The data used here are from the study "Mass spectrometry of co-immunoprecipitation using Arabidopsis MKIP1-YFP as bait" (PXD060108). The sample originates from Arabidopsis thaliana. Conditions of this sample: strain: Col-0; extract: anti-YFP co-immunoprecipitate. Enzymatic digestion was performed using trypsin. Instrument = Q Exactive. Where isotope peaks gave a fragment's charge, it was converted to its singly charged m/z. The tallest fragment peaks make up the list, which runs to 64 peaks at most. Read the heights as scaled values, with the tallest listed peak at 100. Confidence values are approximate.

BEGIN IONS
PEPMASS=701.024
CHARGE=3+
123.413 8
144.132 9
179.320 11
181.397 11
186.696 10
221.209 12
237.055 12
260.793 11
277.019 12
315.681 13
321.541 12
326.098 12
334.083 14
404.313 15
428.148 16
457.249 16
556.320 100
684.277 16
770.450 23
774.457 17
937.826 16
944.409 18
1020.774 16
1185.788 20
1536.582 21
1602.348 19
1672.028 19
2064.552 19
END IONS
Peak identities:
| m/z | ion |
|---|---|
| 457.249 | y(4) |
| 556.320 | y(5) |
| 770.450 | y(7) |
Peptide: AGELSAAEIDNLM[+15.9949]TIVANPR (prob. 0.60)